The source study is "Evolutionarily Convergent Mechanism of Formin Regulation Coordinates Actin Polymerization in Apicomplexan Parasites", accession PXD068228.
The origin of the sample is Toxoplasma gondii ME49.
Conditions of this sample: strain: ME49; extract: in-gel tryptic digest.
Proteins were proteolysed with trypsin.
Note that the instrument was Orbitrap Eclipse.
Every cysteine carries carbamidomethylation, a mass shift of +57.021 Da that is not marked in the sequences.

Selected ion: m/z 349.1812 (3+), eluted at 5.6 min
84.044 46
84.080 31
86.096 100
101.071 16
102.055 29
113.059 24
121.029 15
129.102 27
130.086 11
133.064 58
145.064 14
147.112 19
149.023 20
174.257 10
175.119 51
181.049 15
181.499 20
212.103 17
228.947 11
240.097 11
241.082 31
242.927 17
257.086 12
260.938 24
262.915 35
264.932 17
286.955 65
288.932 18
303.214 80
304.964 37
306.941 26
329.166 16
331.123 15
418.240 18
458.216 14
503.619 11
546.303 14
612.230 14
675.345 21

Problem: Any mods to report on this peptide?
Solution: No, none to report.

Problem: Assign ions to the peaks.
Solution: y1 175.119 | y2 303.214 | y3 418.240 | y4 546.303 | y5 675.345 | y5-H2O²⁺ 329.166 | y7-NH3²⁺ 458.216 | imm E-H2O 84.044 | imm K-NH3 84.080 | imm L/I 86.096 | imm Q 101.071 | imm E 102.055

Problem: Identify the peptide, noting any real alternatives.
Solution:
1. IQEEQDKR | 0.99

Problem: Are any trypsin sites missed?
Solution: Yes, 1; the enzyme did not cut after K7.

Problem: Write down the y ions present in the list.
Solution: y1, y2, y3, y4 and y5.

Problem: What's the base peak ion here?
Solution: mz=86.096; ion=imm L/I; description=the immonium ion of leucine or isoleucine

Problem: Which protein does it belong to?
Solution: Alveolin domain containing intermediate filament IMC1 (ALV1, A0A125YFV7), residues 228 to 235.